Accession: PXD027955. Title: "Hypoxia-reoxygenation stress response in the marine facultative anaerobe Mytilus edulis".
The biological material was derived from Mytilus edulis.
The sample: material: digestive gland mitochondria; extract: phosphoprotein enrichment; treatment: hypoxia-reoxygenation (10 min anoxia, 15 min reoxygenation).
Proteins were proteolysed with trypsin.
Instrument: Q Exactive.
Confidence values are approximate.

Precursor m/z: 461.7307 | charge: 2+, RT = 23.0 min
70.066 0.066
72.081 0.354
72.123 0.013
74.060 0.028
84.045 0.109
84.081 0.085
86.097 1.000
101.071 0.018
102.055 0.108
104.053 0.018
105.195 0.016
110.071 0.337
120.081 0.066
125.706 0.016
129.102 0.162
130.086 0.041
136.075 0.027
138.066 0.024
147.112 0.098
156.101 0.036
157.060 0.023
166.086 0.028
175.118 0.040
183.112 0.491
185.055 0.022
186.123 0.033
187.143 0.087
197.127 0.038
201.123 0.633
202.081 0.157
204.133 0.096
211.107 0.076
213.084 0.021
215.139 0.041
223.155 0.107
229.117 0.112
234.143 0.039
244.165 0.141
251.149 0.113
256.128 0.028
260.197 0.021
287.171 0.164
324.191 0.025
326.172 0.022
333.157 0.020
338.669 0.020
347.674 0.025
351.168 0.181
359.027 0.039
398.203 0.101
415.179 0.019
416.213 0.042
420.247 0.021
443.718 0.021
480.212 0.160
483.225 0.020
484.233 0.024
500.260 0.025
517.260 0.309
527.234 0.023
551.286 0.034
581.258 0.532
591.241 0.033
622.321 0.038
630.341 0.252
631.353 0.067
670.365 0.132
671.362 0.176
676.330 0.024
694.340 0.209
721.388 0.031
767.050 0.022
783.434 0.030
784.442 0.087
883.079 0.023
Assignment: EVLTEM(+15.99)GK
Assignment confidence: 99%
Other contenders: nothing close
Molecular formula: C38H67N9O15S; Monoisotopic mass: 921.4477 Da; Matched intensity: 64%; Measured neutral mass: 921.447 Da; Order taken from the database: E1-V2
Ions assigned: {"72.08": "imm. V", "74.06": "imm. T", "84.05": "imm. E-H2O", "84.08": "imm. K-NH3", "86.10": "imm. L/I", "102.06": "a1", "104.05": "imm. M", "129.10": "y1-H2O", "130.09": "y1-NH3", "147.11": "y1", "186.12": "y2-H2O", "187.14": "LT-CO internal", "197.13": "LT-H2O internal", "201.12": "a2", "204.13": "y2", "211.11": "b2-H2O", "215.14": "LT internal", "229.12": "b2", "287.17": "y3-CH4SO", "324.19": "b3-H2O", "333.16": "y3-H2O", "338.67": "y6-H2O 2+", "347.67": "y6 2+", "351.17": "y3", "416.21": "y4-CH4SO", "480.21": "y4", "517.26": "y5-CH4SO", "581.26": "y5", "630.34": "y6-CH4SO", "676.33": "y6-H2O", "694.34": "y6"}